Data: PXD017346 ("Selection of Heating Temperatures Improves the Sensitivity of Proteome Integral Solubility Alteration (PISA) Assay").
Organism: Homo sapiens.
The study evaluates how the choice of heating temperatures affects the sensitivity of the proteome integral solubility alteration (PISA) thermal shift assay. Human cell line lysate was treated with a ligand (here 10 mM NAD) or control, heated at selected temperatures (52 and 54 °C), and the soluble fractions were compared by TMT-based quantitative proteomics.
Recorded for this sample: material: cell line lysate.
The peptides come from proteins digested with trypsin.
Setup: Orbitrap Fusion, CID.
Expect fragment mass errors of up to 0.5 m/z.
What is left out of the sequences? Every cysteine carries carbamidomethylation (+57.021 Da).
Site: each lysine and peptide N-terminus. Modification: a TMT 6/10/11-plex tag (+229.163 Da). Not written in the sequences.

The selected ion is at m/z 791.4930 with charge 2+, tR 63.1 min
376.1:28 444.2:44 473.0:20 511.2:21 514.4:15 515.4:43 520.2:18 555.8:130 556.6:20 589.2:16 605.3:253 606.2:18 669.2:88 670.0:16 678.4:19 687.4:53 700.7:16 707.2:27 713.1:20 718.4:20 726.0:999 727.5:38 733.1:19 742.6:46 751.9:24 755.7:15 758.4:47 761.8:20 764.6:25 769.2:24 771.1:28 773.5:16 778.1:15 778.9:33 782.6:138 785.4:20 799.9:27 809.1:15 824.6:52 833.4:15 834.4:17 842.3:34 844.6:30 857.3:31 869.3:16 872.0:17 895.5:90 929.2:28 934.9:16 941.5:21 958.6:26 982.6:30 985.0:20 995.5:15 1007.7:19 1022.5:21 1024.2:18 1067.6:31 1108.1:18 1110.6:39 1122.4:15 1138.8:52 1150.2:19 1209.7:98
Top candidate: TIAPLVASGAVQLI
Assignment confidence: firm
Close rivals: -
Elemental formula: C70[13C]4H129N16[15N]O20; Share of listed intensity explained: 26%; Backbone bonds with an ion: 7 of 13; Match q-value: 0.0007; Protein: DNA replication complex GINS protein SLD5 (GINS4, Q9BRT9); Protein's organism: Homo sapiens; Precursor neutral mass: 1580.971 Da; Stretches of unproven order: T1-I2, P4-V6, G9-A10, Q12-I14
Assigned peaks: y7+ = 687.4, y8+ = 758.4, y11+ = 1067.6, y12+ = 1138.8, b2+ = 444.2, b3+ = 515.4, b6+ = 824.6, b7+ = 895.5, b8+ = 982.6, b10+ = 1110.6, b11+ = 1209.7, y7-H2O+ = 669.2, precursor-H2O++ = 782.6, y7-H2O+ M+1 = 670.0